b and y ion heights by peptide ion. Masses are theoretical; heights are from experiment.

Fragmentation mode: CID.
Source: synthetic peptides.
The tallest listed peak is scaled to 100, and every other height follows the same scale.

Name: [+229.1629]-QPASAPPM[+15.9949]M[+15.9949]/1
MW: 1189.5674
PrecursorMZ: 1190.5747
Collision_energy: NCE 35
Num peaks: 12
358.229 9 b1
410.141 1 y3
455.282 2 b2
507.194 38 y4
526.319 8 b3
578.231 3 y5
613.351 22 b4
665.263 2 y6
684.388 100 b5
781.441 6 b6
833.353 45 y8
1025.529 13 b8

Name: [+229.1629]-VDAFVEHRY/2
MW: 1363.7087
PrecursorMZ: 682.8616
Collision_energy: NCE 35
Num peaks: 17
302.646 1 y4++
329.239 10 b1
338.182 3 y2
444.266 60 b2
475.241 95 y3
514.274 8 b7++
515.303 9 b3
592.325 26 b8++
604.284 7 y4
662.371 14 b4
703.352 4 y5
761.440 18 b5
850.421 6 y6
890.482 100 b6
921.458 47 y7
1027.541 5 b7
1036.485 18 y8

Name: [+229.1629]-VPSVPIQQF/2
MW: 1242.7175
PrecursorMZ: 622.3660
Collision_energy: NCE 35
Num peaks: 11
294.145 8 y2
329.239 11 b1
422.203 6 y3
426.291 1 b2
513.323 2 b3
612.392 100 b4
632.340 97 y5
731.409 2 y6
822.529 17 b6
915.493 14 y8
950.587 22 b7

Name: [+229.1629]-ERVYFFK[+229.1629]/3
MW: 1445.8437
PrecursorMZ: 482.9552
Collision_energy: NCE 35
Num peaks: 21
188.642 2 y1++
258.161 19 b2++
262.176 7 y2++
307.695 12 b3++
335.710 2 y3++
359.213 7 b1
376.276 71 y1
389.226 24 b4++
417.242 3 y4++
462.761 29 b5++
515.314 2 b2
523.344 100 y2
536.295 15 b6++
544.826 75 y6++
614.382 3 b3
670.413 37 y3
777.446 5 b4
833.476 10 y4
924.514 5 b5
932.544 7 y5
1071.583 2 b6

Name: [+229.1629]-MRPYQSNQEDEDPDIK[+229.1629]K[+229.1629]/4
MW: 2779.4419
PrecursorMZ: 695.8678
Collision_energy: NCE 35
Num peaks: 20
367.270 1 y2++
376.276 3 y1
423.812 34 y3++
481.326 1 y4++
529.852 100 y5++
553.784 2 b7++
587.366 1 y6++
617.814 3 b8++
651.887 7 y7++
668.681 1 y13+++
682.335 4 b9++
709.401 1 y8++
739.848 8 b10++
773.922 1 y9++
802.398 1 b16+++
804.370 4 b11++
861.883 68 b12++
905.486 1 b5
967.923 15 b14++
1234.620 1 b8

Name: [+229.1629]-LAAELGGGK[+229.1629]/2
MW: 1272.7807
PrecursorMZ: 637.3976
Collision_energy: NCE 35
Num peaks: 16
343.254 45 b1
376.276 9 y1
414.291 46 b2
433.297 12 y2
485.328 37 b3
490.319 25 y3
547.340 96 y4
614.371 100 b4
660.424 76 y5
727.455 52 b5
784.477 24 b6
789.467 38 y6
841.498 10 b7
860.504 51 y7
898.520 7 b8
931.541 78 y8

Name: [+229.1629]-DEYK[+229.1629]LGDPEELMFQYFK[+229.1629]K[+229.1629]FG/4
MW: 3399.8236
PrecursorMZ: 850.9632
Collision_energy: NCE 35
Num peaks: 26
345.197 2 b1
469.315 1 y4++
497.784 3 b4++
542.850 2 y5++
580.366 2 y3
582.837 2 b6++
640.350 100 b7++
688.411 2 y7++
753.398 2 b9++
761.945 3 y8++
817.919 4 b10++
827.465 2 y9++
874.461 2 b11++
884.007 3 y10++
937.624 2 y4
939.982 2 b12++
948.528 3 y11++
976.538 3 y18+++
1013.516 2 b13++
1019.552 3 y19+++
1061.576 73 y13++
1077.545 1 b14++
1084.692 3 y5
1147.600 2 y15++
1247.755 2 y6
1279.693 2 b7

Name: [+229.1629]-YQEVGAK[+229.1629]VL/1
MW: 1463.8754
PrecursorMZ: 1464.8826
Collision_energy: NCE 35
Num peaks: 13
521.292 4 b2
588.428 5 y3
650.335 14 b3
659.465 3 y4
716.487 15 y5
749.403 12 b4
806.425 9 b5
815.555 11 y6
877.462 12 b6
944.598 6 y7
1072.656 9 y8
1234.720 100 b7
1333.788 88 b8

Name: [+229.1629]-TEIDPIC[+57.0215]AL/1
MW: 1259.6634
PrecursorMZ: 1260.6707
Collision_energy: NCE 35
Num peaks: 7
460.260 9 b2
573.307 11 y5
688.333 100 y6
785.424 4 b5
898.508 14 b6
1058.539 15 b7
1129.576 31 b8

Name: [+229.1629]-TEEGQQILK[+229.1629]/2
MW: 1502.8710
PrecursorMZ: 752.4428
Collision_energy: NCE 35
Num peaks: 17
331.218 4 b1
376.276 93 y1
429.784 2 y5++
458.295 2 y6++
489.360 79 y2
587.337 3 y8++
589.303 4 b3
602.444 43 y3
646.325 49 b4
730.502 100 y4
774.383 24 b5
858.561 40 y5
902.442 57 b6
915.582 1 y6
1015.526 65 b7
1128.610 72 b8
1173.668 2 y8

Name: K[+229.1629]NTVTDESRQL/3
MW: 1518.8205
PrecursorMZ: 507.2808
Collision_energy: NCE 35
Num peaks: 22
260.160 8 y2
287.182 9 b3++
336.716 82 b4++
374.185 3 y6++
387.240 32 b5++
416.262 22 y3
424.709 57 y7++
444.753 12 b6++
472.308 20 b2
474.243 8 y8++
503.294 6 y4
524.767 3 y9++
552.790 15 b8++
573.356 51 b3
581.789 2 y10++
630.841 65 b9++
632.336 34 y5
672.424 28 b4
694.870 100 b10++
747.363 23 y6
773.472 2 b5
848.411 85 y7

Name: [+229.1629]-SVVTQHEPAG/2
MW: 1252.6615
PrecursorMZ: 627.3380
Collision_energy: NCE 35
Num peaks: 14
244.129 13 y3
373.172 2 y4
416.271 1 b2
441.256 18 b6++
469.241 2 y9++
505.777 100 b7++
510.231 3 y5
515.339 3 b3
554.303 9 b8++
589.822 15 b9++
616.387 2 b4
744.445 11 b5
881.504 8 b6
1010.547 39 b7